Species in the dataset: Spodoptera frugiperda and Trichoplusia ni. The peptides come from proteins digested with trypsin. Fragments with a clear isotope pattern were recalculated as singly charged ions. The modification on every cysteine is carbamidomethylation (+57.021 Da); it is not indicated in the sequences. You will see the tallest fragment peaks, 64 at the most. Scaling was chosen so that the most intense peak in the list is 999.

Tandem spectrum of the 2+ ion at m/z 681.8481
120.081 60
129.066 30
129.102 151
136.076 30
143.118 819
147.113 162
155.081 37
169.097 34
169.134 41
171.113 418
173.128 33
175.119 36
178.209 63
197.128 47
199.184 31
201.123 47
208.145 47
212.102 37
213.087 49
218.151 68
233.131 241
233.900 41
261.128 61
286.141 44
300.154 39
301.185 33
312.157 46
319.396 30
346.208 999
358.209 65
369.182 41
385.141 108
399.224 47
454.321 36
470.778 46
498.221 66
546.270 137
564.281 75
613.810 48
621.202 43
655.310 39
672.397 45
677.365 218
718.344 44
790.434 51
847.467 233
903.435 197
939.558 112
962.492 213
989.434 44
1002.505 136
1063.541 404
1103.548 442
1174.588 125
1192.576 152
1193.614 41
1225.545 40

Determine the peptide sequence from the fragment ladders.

With m/z 681.8481 and charge 2+, the precursor has a neutral mass of 1361.682 Da.

y series, read from the C-terminus, starting from water plus a proton (19.018):
y1 147.113: +128.095 = K
y2 218.151: +71.038 = A
y 346.208: +128.057 = a gap that may be Q, or A + G (this step gives no order)
y 564.281: +218.073 = a gap that may be A + M(+15.99), or M + S (this step gives no order)
y 677.365: +113.084 = L/I
y 790.434: +113.069 = L/I
y 847.467: +57.033 = G
y 962.492: +115.025 = D
y 1063.541: +101.049 = T
y 1192.576: +129.035 = E
Taking the last y ion from MH+ leaves 170.11 = a gap that may be A + V, or G + L/I (this step gives no order)

The b series goes from the N-terminus, and its starting value is a proton (1.007):
b2 171.113: +170.106 = a gap that may be A + V, or G + L/I (this step gives no order)
b3 300.154: +129.041 = E

Partial sequence: (170.106 Da)ETDGLL(218.073 Da)(128.057 Da)AK. L is written for L/I.

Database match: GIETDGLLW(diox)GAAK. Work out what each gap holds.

GI accounts for the 170.106 gap (calc. 170.106).
W(diox) accounts for the 218.073 gap (calc. 218.069).
GA accounts for the 128.057 gap (calc. 128.059).
Its calculated mass is 1361.683 Da, and the precursor gives 1361.682.

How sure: 0.90
Ion assignments: internal-GA at 129.066, y1-H2O at 129.102, a2 at 143.118, y1 at 147.113, b2 at 171.113, y2-NH3 at 201.123, y2 at 218.151, internal-DGL at 286.141, b3 at 300.154, y4 at 346.208, internal-DGLL at 399.224, b5-H2O at 498.221, y5 at 564.281, y6 at 677.365, y7 at 790.434, y8 at 847.467, y9 at 962.492, y10 at 1063.541, y11-H2O at 1174.588, y11 at 1192.576